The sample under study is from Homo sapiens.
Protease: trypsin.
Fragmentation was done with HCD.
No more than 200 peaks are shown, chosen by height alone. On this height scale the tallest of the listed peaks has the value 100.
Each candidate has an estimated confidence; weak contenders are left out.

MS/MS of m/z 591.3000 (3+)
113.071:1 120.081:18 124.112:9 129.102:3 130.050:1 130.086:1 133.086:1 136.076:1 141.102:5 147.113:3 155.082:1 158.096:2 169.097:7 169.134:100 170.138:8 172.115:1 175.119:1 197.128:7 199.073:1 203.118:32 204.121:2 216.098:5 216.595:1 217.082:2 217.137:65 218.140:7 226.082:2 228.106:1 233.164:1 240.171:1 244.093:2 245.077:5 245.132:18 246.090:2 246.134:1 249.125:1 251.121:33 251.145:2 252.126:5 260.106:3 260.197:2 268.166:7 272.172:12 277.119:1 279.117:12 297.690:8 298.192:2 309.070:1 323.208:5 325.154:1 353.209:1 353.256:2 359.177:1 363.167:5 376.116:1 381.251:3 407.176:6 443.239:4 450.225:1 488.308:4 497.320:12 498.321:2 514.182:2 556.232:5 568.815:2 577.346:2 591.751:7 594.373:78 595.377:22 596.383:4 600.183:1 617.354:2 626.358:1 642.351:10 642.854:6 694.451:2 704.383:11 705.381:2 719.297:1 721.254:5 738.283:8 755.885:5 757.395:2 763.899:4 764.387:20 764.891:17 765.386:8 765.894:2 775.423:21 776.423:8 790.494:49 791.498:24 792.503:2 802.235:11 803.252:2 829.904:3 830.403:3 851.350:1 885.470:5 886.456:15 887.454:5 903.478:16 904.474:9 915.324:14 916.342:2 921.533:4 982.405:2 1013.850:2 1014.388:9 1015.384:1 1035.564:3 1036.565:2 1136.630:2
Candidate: LMN(deam)EFTNMPVPPKPR, 99%
PTMs: deamidation on N3 | Formula: C79H126N20O22S2 | Share of listed intensity explained: 60% | Species: Homo sapiens | Neutral mass: 1770.878 Da | Order not shown by the fragments: N3-E4, T6-N7, P9-V10, P12-K13
Matched peaks: y1 = 175.12; y2 = 272.17; y4 = 497.32; y5 = 594.37; y5++ = 297.69; y7 = 790.49; y8 = 921.53; y10 = 1136.63; y10++ = 568.82; y11++ = 642.35; y13++ = 764.39; y14++ = 829.90; b2 = 245.13; b8 = 982.41; y5-NH3 = 577.35; a2 = 217.14; int. PV-CO = 169.13; int. PV = 197.13; int. TN = 216.10; int. N(deam)E-CO = 217.08; int. N(deam)E = 245.08; int. NM = 246.09; int. FT = 249.13; int. EF = 277.12; int. PPK = 323.21; int. FTN = 363.17; int. MN(deam)E = 376.12; immonium F = 120.08; int. PV-CO isotope = 170.14; a2 isotope = 218.14; b2 isotope = 246.13; y5++ isotope = 298.19; y4 isotope = 498.32; y5 isotope = 595.38; y5 2nd isotope = 596.38; y11++ isotope = 642.85; y13++ isotope = 764.89; y7 isotope = 791.50; y7 2nd isotope = 792.50; y14++ isotope = 830.40